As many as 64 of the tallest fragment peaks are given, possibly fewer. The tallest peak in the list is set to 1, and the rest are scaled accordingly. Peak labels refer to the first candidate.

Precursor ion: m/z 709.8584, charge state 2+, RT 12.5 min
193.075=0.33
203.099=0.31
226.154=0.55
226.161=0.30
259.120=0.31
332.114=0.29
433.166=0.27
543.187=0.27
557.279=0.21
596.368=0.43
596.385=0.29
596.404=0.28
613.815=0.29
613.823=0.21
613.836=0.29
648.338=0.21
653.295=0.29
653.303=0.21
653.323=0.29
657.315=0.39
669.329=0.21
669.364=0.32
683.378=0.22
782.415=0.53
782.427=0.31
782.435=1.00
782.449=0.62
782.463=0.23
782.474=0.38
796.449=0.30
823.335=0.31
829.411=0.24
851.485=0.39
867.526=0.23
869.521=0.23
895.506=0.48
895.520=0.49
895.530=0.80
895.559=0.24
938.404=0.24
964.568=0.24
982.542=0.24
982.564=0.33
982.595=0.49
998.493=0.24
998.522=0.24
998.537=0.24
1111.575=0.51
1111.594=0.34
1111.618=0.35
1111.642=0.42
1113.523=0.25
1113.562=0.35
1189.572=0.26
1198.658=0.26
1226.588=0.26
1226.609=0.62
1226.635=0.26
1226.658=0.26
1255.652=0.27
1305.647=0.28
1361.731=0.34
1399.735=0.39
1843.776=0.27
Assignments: 193.075 -> y_2, 823.335 -> y_8, 1305.647 -> y_13, 653.303 -> y_13 2+, 596.385 -> b_6, 782.435 -> b_8, 895.520 -> b_9, 982.564 -> b_10, 1111.594 -> b_11, 1226.635 -> b_12, 613.815 -> b_12 2+, 657.315 -> b_13 2+, 964.568 -> b_10-H2O, 648.338 -> b_13-H2O 2+, 867.526 -> a_9
Ranking:
1. IPKSAVGELSEDSS | firm, 99%
Modifications: none; Formula: C59H99N15O25; Calculated monoisotopic mass: 1417.6937 Da; Precursor error: +6.1 ppm; Matched intensity: 24%; Bonds covered: 8 of 13; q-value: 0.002; Precursor neutral mass: 1417.702 Da

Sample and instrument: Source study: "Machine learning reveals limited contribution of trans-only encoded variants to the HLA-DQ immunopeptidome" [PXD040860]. Organism(s): Homo sapiens. HLA-DQ-bound peptides were purified with an HLA-DQ-specific antibody from 16 HLA-homozygous B lymphoblastoid cell lines covering 14 frequent HLA-DQ molecules. The data were used to train and evaluate a peptide presentation predictor and to test whether trans-only HLA-DQ alpha/beta variants contribute to the HLA-DQ immunopeptidome. Each cell line's eluate was fractionated by reversed-phase HPLC, and each fraction was run separately. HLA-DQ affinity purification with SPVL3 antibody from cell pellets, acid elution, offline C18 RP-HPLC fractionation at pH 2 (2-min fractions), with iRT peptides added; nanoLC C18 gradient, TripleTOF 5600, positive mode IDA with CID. The sample: run type: fraction series; strain: IHW09052; material: HLA-homozygous B lymphoblastoid cells; medium: RPMI with 15% fetal bovine serum and sodium pyruvate; extract: HLA-DQ-bound peptides (SPVL3 antibody affinity eluate); fraction: RP-HPLC fraction 18. Protease treatment was omitted before the peptides were measured. Acquisition was done on TripleTOF 5600.